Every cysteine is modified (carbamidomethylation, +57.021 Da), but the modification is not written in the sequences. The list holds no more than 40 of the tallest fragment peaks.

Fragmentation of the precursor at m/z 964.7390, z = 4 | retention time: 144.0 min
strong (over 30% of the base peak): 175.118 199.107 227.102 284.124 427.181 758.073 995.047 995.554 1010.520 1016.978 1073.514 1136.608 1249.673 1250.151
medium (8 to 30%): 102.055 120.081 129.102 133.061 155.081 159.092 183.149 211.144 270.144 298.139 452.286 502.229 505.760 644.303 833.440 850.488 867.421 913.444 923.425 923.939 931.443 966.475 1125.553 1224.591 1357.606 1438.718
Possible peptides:
1) SSLPEFQAAPEAEPEPGEPLLQVTLVDCPGHASLIR at M+1	0.90
Modifications: only the fixed ones
Theoretical neutral mass: 3853.9197 Da
Protein: Selenocysteine-specific elongation factor (EEFSEC, P57772)
Location: 66-101
Protein's organism: Homo sapiens
Residues the ladder does not order: S1-A9, P10-E13, P14-E15, P16-E18, P19-L21, Q22-L25, P29-I35
Interpreted peaks:
y1 +R: 175.118
y8: 850.488
y9 +C: 1010.520
y9++: 505.760
y10 +D: 1125.553
y11 +V: 1224.591
y15++: 833.440
y18++ +PLL: 995.047
y21++ +PGE: 1136.608
y21+++: 758.073
y23++ +PE: 1249.673
b9: 931.443
b13: 1357.606
b3-H2O: 270.144
b9-H2O: 913.444
int EPG: 284.124
int APE: 298.139
int PEAE: 427.181
int PLLQ: 452.286
int PEFQ: 502.229
int PEFQAA: 644.303
immonium E: 102.055
immonium F: 120.081
y18++ 13C: 995.554

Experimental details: This sample is of Homo sapiens origin. Sample conditions: strain: primary erythroid progenitor (CFU-E) cells; material: whole cell lysate; clinical group: healthy donor; treatment: unstimulated, growth factor deprived; method: label-free LC-MS/MS, Q Exactive. The peptides come from proteins digested with trypsin. Precursors were fragmented using HCD.